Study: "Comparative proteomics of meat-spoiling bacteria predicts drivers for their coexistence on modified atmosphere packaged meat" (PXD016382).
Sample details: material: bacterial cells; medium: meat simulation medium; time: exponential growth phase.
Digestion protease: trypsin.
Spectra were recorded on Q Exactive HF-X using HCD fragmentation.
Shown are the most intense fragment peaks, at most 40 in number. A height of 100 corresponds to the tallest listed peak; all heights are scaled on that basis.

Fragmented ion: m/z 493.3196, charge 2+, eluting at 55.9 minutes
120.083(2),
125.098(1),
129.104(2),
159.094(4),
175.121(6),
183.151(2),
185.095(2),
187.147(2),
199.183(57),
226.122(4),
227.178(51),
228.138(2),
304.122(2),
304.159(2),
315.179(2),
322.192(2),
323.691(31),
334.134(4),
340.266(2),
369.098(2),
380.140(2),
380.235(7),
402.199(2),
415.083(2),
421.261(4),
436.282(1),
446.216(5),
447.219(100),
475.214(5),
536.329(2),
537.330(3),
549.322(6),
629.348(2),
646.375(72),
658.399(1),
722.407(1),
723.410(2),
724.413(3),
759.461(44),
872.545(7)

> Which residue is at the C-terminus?
Arginine [R].

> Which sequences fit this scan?
#1 IILPQVFR | very strong

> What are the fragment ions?
175.121 (y1), 322.192 (y2), 421.261 (y3), 549.322 (y4), 646.375 (y5), 323.691 (y5^2+), 759.461 (y6), 380.235 (y6^2+), 872.545 (y7), 227.178 (b2), 340.266 (b3), 629.348 (y5-NH3), 315.179 (y5-NH3^2+), 199.183 (a2), 226.122 (internal-PQ), 228.138 (internal-QV), 120.083 (imm. F)

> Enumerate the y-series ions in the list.
y1, y2, y3, y4, y5, y6 and y7.

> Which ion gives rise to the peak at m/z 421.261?
At m/z 421.261: y3, corresponding to the last 3 residues (VFR), charge 1+.

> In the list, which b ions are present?
b2 and b3.